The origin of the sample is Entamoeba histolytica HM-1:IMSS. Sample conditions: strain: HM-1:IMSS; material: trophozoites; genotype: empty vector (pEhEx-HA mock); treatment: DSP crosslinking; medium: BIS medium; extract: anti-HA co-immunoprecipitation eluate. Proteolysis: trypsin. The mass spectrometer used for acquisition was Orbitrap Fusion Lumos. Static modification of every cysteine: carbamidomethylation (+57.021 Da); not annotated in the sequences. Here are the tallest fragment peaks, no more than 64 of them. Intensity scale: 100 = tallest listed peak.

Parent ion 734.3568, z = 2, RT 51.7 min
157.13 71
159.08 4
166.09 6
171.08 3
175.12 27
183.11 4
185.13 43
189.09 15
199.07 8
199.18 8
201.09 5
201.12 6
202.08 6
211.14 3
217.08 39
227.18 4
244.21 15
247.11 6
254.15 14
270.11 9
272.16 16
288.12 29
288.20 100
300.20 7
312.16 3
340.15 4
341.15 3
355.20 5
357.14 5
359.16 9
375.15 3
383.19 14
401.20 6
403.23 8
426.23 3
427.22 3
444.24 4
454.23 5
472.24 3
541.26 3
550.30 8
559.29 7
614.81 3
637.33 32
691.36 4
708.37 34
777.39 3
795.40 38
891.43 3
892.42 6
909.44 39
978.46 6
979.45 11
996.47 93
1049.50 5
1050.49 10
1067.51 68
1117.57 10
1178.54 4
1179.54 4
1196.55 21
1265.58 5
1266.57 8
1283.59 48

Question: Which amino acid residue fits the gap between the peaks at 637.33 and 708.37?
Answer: Subtraction gives 71.04, which matches the residue mass of alanine (A) (71.04).

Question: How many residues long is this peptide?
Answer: Residues: 14.

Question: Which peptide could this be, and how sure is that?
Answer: ALSEASNSASFDIR [confident, 99%]

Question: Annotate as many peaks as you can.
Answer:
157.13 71 a2
159.08 4 internal AS
166.09 6 n/a
171.08 3 n/a
175.12 27 y1
183.11 4 internal LS-H2O
185.13 43 b2
189.09 15 internal SE-CO
199.07 8 internal SE-H2O
199.18 8 n/a
201.09 5 internal EA
201.12 6 internal LS
202.08 6 internal SN
211.14 3 n/a
217.08 39 internal SE
227.18 4 n/a
244.21 15 n/a
247.11 6 n/a
254.15 14 b3-H2O
270.11 9 internal SEA-H2O
272.16 16 b3
288.12 29 internal SEA
288.20 100 y2
300.20 7 n/a
312.16 3 n/a
340.15 4 n/a
341.15 3 n/a
355.20 5 n/a
357.14 5 n/a
359.16 9 n/a
375.15 3 internal SEAS
383.19 14 b4-H2O
401.20 6 b4
403.23 8 y3
426.23 3 n/a
427.22 3 n/a
444.24 4 a5
454.23 5 b5-H2O
472.24 3 b5
541.26 3 b6-H2O
550.30 8 y4
559.29 7 n/a
614.81 3 n/a
637.33 32 y5
691.36 4 n/a
708.37 34 y6
777.39 3 y7-H2O
795.40 38 y7
891.43 3 y8-H2O
892.42 6 y8-NH3
909.44 39 y8
978.46 6 y9-H2O
979.45 11 y9-NH3
996.47 93 y9
1049.50 5 y10-H2O
1050.49 10 y10-NH3
1067.51 68 y10
1117.57 10 n/a
1178.54 4 y11-H2O
1179.54 4 y11-NH3
1196.55 21 y11
1265.58 5 y12-H2O
1266.57 8 y12-NH3
1283.59 48 y12

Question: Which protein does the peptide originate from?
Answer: Adaptor protein (AP) family protein (EHI_013040, B1N2V8), residues 504 to 517.

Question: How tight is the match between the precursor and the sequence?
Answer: A theoretical m/z of 734.3573 puts the error at -0.7 ppm.

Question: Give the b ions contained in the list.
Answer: b2, b3, b4 and b5.

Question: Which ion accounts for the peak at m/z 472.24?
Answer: Assignment for m/z 472.24: b5, i.e. the first 5 residues (ALSEA), charge 1+.